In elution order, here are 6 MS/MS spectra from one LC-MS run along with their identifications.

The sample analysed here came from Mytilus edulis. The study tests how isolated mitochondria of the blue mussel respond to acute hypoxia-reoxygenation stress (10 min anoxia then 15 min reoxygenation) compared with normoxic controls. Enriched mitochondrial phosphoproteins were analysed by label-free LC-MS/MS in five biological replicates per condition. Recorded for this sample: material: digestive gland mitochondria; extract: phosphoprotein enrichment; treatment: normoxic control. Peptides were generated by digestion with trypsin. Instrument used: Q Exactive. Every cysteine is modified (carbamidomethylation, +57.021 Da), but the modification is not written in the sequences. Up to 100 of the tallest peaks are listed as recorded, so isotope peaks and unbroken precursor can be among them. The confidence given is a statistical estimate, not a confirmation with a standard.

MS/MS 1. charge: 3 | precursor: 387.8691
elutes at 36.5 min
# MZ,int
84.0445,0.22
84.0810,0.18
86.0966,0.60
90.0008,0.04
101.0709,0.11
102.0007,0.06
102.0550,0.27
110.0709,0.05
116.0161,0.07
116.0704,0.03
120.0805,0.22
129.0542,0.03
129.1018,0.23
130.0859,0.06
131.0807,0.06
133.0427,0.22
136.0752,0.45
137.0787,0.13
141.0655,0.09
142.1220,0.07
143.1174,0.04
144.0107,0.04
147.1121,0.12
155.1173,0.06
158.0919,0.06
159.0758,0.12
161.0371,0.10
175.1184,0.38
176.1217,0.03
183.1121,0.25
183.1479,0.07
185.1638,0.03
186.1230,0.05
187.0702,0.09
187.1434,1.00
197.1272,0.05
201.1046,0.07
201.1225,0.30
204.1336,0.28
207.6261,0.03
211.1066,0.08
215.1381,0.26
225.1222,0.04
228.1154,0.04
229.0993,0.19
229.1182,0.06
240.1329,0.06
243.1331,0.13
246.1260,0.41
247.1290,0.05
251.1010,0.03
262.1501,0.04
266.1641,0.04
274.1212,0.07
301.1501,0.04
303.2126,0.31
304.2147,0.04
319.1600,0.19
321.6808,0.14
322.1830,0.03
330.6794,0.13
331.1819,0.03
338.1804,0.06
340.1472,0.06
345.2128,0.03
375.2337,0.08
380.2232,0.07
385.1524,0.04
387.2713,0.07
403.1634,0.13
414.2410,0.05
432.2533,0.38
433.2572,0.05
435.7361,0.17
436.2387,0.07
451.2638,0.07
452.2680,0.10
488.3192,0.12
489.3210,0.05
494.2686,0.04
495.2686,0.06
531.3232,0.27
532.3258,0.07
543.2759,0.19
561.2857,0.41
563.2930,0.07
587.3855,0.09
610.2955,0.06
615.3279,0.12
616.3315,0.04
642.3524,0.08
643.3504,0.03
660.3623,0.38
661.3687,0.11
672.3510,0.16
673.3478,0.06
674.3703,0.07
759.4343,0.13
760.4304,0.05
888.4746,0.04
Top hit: CLEVEVEKR (secure)
Precursor error: -0.4 ppm
Explained peaks:
| m/z | ion |
|---|---|
| 84.0445 | imm(E-18) |
| 84.0810 | imm(K-17) |
| 86.0966 | imm(L/I) |
| 102.0550 | imm(E) |
| 133.0427 | a1 |
| 158.0919 | y1-17 |
| 175.1184 | y1 |
| 176.1217 | y1 13C |
| 207.6261 | y3-18^2 |
| 246.1260 | a2 |
| 247.1290 | a2 13C |
| 266.1641 | y4^2 |
| 274.1212 | b2 |
| 303.2126 | y2 |
| 304.2147 | y2 13C |
| 321.6808 | y5-18^2 |
| 322.1830 | y5-18^2 13C |
| 380.2232 | y6^2 |
| 385.1524 | b3-18 |
| 403.1634 | b3 |
| 414.2410 | y3-18 |
| 432.2533 | y3 |
| 433.2572 | y3 13C |
| 435.7361 | y7-18^2 |
| 436.2387 | y7-18^2 13C |
| 531.3232 | y4 |
| 532.3258 | y4 13C |
| 642.3524 | y5-18 |
| 643.3504 | y5-18 13C |
| 660.3623 | y5 |
| 661.3687 | y5 13C |
| 759.4343 | y6 |
| 888.4746 | y7 |

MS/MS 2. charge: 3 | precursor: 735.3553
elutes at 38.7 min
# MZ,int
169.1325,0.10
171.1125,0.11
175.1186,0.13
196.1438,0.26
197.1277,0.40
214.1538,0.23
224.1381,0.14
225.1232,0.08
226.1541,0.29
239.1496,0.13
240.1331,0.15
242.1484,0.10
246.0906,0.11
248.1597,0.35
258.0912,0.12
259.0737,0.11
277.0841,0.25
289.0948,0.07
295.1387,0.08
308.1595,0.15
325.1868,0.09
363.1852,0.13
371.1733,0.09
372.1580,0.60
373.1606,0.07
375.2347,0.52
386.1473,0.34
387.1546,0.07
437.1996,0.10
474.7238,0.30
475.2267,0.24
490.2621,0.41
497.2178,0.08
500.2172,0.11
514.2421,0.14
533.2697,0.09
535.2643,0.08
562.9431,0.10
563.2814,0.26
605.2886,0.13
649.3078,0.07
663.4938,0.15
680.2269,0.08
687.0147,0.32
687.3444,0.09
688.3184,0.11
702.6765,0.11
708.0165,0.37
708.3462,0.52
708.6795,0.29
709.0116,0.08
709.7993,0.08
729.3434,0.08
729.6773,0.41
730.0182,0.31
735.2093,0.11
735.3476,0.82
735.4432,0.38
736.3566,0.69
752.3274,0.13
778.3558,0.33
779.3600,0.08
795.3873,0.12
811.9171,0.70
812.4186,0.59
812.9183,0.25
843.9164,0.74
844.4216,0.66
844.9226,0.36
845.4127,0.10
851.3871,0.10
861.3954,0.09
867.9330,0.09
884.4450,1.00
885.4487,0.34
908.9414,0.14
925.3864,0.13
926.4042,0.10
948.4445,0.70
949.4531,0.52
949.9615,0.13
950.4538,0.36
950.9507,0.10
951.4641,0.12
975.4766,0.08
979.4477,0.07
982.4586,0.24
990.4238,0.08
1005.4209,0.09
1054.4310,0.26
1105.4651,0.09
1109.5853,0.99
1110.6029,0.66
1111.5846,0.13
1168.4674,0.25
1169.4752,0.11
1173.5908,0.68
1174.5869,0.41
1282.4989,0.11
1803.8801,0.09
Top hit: QLM(+15.99)EPCQKPKPVM(+15.99)DDLSR (secure)
Precursor error: +0.2 ppm
Explained peaks:
| m/z | ion |
|---|---|
| 175.1186 | y1 |
| 214.1538 | a2 |
| 224.1381 | b2-18 |
| 225.1232 | b2-17 |
| 242.1484 | b2 |
| 325.1868 | b3-64 |
| 371.1733 | b3-18 |
| 372.1580 | b3-17 |
| 373.1606 | b3-17 13C |
| 375.2347 | y3 |
| 386.1473 | PCQ internal |
| 387.1546 | PCQ internal 13C |
| 474.7238 | y8^2 |
| 475.2267 | y8^2 13C |
| 490.2621 | y4 |
| 500.2172 | b4-18 |
| 514.2421 | PCQK internal |
| 605.2886 | y5 |
| 729.3434 | precursor-18^3 |
| 729.6773 | precursor-17^3 |
| 730.0182 | precursor-17^3 13C |
| 752.3274 | y6 |
| 795.3873 | y13^2 |
| 811.9171 | y14-64^2 |
| 812.4186 | y14-64^2 13C |
| 812.9183 | y14-64^2 13C2 |
| 843.9164 | y14^2 |
| 844.4216 | y14^2 13C |
| 844.9226 | y14^2 13C2 |
| 851.3871 | y7 |
| 884.4450 | y8-64 |
| 885.4487 | y8-64 13C |
| 948.4445 | y8 |
| 949.4531 | y8 13C |
| 950.4538 | y8 13C2 |
| 951.4641 | y8 13C3 |
| 1109.5853 | y10-64 |
| 1173.5908 | y10 |
| 1174.5869 | y10 13C |

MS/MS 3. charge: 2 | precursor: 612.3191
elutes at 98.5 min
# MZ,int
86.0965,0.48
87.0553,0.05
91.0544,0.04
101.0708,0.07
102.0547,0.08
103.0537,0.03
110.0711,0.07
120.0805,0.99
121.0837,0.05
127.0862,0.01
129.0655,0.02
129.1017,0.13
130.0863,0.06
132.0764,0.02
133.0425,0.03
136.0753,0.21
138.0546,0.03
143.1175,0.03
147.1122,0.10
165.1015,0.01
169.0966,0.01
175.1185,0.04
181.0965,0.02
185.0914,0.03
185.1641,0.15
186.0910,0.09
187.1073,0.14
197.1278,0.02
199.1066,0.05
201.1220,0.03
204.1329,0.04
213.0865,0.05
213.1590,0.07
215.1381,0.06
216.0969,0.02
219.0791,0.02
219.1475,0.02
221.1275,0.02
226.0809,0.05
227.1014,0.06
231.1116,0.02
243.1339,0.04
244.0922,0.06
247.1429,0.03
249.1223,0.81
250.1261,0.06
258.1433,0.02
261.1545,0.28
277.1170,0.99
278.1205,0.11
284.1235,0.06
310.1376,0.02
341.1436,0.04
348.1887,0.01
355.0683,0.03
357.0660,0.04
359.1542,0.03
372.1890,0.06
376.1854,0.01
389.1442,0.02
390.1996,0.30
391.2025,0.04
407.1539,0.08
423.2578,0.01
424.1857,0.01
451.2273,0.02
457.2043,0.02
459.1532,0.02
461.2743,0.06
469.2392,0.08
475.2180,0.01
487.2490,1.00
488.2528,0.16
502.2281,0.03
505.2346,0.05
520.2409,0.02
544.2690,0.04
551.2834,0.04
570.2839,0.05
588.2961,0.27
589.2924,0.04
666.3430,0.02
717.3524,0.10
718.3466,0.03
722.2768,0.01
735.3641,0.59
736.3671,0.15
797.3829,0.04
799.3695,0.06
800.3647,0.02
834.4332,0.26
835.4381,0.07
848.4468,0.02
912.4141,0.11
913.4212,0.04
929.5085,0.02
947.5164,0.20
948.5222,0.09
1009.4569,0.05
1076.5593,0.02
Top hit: FELVFTPEGGK (secure)
Precursor error: +0.2 ppm
Explained peaks:
| m/z | ion |
|---|---|
| 86.0965 | imm(L/I) |
| 102.0547 | imm(E) |
| 120.0805 | imm(F) |
| 121.0837 | imm(F) 13C |
| 129.1017 | y1-18 |
| 130.0863 | y1-17 |
| 147.1122 | y1 |
| 181.0965 | TP-18 internal |
| 185.1641 | LV-28 internal |
| 187.1073 | y2-17 |
| 199.1066 | TP internal |
| 204.1329 | y2 |
| 213.1590 | LV internal |
| 215.1381 | EL-28 internal |
| 219.1475 | VF-28 internal |
| 226.0809 | EGG-18 internal |
| 227.1014 | PE internal |
| 243.1339 | EL internal |
| 244.0922 | EGG internal |
| 247.1429 | VF internal |
| 249.1223 | a2 |
| 250.1261 | a2 13C |
| 261.1545 | y3 |
| 277.1170 | b2 |
| 278.1205 | b2 13C |
| 284.1235 | PEG internal |
| 341.1436 | PEGG internal |
| 348.1887 | VFT internal |
| 372.1890 | b3-18 |
| 390.1996 | b3 |
| 391.2025 | b3 13C |
| 461.2743 | LVFT internal |
| 469.2392 | y5-18 |
| 475.2180 | FTPE internal |
| 487.2490 | y5 |
| 488.2528 | y5 13C |
| 570.2839 | y6-18 |
| 588.2961 | y6 |
| 717.3524 | y7-18 |
| 735.3641 | y7 |
| 736.3671 | y7 13C |
| 834.4332 | b7 |
| 835.4381 | b7 13C |
| 929.5085 | y9-18 |
| 947.5164 | y9 |
| 948.5222 | y9 13C |
| 1076.5593 | y10 |

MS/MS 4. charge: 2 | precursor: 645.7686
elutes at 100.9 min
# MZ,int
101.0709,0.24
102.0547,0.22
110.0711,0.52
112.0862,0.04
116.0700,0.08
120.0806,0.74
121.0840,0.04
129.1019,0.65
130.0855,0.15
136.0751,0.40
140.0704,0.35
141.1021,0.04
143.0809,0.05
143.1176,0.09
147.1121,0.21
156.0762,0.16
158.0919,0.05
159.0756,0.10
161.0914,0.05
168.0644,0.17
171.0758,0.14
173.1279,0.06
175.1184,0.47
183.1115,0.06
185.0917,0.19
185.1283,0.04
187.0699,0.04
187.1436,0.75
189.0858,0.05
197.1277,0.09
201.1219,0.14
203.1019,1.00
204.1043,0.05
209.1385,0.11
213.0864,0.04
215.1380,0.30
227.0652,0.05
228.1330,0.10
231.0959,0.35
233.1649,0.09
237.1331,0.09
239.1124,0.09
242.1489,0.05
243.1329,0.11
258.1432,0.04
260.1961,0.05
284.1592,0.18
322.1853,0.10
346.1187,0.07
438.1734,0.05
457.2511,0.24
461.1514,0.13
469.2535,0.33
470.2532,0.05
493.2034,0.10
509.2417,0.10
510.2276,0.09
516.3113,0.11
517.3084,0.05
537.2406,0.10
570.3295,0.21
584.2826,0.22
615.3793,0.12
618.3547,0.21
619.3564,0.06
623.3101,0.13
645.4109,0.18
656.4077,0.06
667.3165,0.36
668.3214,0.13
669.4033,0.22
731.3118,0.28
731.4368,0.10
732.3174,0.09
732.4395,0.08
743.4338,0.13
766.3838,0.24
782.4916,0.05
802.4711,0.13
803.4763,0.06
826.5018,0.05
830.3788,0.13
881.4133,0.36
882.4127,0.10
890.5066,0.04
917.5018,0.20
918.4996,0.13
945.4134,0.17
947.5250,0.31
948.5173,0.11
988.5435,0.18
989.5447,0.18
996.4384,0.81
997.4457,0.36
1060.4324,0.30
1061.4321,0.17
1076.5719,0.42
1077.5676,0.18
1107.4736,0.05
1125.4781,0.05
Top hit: TEDDVM(+15.99)DFFR (secure)
Precursor error: -0.6 ppm
Explained peaks:
| m/z | ion |
|---|---|
| 102.0547 | imm(E) |
| 112.0862 | imm(R-17) |
| 120.0806 | imm(F) |
| 121.0840 | imm(F) 13C |
| 158.0919 | y1-17 |
| 175.1184 | y1 |
| 203.1019 | a2 |
| 204.1043 | a2 13C |
| 213.0864 | b2-18 |
| 231.0959 | b2 |
| 322.1853 | y2 |
| 346.1187 | b3 |
| 461.1514 | b4 |
| 469.2535 | y3 |
| 470.2532 | y3 13C |
| 584.2826 | y4 |
| 667.3165 | y5-64 |
| 668.3214 | y5-64 13C |
| 731.3118 | y5 |
| 732.3174 | y5 13C |
| 766.3838 | y6-64 |
| 830.3788 | y6 |
| 881.4133 | y7-64 |
| 882.4127 | y7-64 13C |
| 945.4134 | y7 |
| 996.4384 | y8-64 |
| 997.4457 | y8-64 13C |
| 1060.4324 | y8 |
| 1061.4321 | y8 13C |
| 1125.4781 | y9-64 |

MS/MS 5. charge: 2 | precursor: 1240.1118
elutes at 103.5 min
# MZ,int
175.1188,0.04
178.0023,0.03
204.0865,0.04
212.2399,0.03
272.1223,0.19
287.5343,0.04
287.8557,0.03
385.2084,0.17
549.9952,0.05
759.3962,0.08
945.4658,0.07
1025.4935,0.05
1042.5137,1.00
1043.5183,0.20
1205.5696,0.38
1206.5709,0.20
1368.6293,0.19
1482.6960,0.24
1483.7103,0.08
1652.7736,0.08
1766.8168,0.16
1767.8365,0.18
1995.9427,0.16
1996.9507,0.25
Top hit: GDVLVTQNGLNYYPGENVEIER (secure)
Precursor error: +2.6 ppm
Explained peaks:
| m/z | ion |
|---|---|
| 175.1188 | y1 |
| 272.1223 | b3 |
| 385.2084 | b4 |
| 759.3962 | y6 |
| 945.4658 | y8 |
| 1025.4935 | y9-17 |
| 1042.5137 | y9 |
| 1043.5183 | y9 13C |
| 1205.5696 | y10 |
| 1206.5709 | y10 13C |
| 1368.6293 | y11 |
| 1482.6960 | y12 |
| 1483.7103 | y12 13C |
| 1652.7736 | y14 |
| 1766.8168 | y15 |
| 1995.9427 | y17 |
| 1996.9507 | y17 13C |

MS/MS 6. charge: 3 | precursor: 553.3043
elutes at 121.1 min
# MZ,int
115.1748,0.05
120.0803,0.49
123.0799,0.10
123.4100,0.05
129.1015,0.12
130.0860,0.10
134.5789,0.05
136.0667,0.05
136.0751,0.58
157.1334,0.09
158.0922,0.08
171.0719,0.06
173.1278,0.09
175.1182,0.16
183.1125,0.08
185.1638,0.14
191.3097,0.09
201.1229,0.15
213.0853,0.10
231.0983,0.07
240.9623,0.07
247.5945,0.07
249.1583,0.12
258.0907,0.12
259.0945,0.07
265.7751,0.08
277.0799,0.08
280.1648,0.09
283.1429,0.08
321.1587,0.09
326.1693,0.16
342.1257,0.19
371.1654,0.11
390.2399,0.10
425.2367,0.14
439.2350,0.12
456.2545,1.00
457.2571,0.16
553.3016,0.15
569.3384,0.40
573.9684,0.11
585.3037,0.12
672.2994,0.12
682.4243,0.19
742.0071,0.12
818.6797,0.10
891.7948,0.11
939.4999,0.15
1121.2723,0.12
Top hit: ETLVYIPCIIPPSR (probable)
Precursor error: +0.1 ppm
Explained peaks:
| m/z | ion |
|---|---|
| 136.0751 | imm(Y) |
| 158.0922 | y1-17 |
| 175.1182 | y1 |
| 213.0853 | b2-18 |
| 231.0983 | b2 |
| 258.0907 | PC internal |
| 326.1693 | b3-18 |
| 425.2367 | b4-18 |
| 456.2545 | y4 |
| 457.2571 | y4 13C |
| 553.3016 | precursor^3 |
| 569.3384 | y5 |
| 682.4243 | y6 |
| 939.4999 | y8 |